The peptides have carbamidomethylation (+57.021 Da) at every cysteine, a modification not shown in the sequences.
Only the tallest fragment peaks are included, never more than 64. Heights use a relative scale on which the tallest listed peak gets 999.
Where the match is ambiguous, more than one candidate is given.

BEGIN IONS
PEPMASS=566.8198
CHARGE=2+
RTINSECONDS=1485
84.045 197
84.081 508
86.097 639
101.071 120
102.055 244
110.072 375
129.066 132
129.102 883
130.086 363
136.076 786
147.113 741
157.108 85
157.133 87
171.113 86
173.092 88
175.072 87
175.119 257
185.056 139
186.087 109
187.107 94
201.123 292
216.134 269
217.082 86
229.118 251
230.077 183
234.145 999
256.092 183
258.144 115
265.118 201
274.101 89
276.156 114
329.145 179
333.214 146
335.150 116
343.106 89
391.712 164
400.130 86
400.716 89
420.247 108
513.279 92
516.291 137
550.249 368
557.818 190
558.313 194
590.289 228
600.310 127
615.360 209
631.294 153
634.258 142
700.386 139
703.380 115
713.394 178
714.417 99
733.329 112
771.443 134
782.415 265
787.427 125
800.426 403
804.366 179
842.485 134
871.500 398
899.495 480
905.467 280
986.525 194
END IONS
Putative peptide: RQEVSLSVSK - high, 99%
Formula: C47H85N15O17 | Theoretical neutral mass: 1131.6248 Da | Precursor error: +0.2 ppm | Explained intensity: 52% | Backbone bonds with an ion: 6 of 9 | Source protein: R-SNARE 3 (GL50803_0014469, A8BKZ4) | Species: Giardia intestinalis | Precursor neutral mass: 1131.625 Da
Fragment matches: immonium E-18 at 84.045 | immonium K-17 at 84.081 | immonium L/I at 86.097 | immonium Q at 101.071 | immonium E at 102.055 | y1-18 at 129.102 | y1-17 at 130.086 | y1 at 147.113 | y2-18 at 216.134 | y2 at 234.145 | y3 at 333.214 | b7-18^2 at 391.712 | b7^2 at 400.716 | y4 at 420.247 | b4 at 513.279 | p-18^2 at 557.818 | b5 at 600.310 | b6 at 713.394 | b7-18 at 782.415 | b7 at 800.426 | a8 at 871.500 | b8 at 899.495 | b9 at 986.525
Probable second peptide in the scan: NDVAVSPDCR (2+, m/z 566.76): y1 at 175.119 | b2 at 230.077 | b3 at 329.145 | y2 at 335.150 | y5 at 634.258 | y6 at 733.329 | y7 at 804.366

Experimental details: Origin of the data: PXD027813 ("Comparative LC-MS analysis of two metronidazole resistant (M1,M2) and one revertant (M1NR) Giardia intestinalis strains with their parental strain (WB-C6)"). The sample derives from Giardia lamblia ATCC 50803. Sample details: material: trophozoite cells; medium: TYI-S-33; strain: WB-C6; genotype: parental, metronidazole sensitive. Proteolytic enzyme: trypsin. Data were collected with HCD fragmentation on Q Exactive Plus.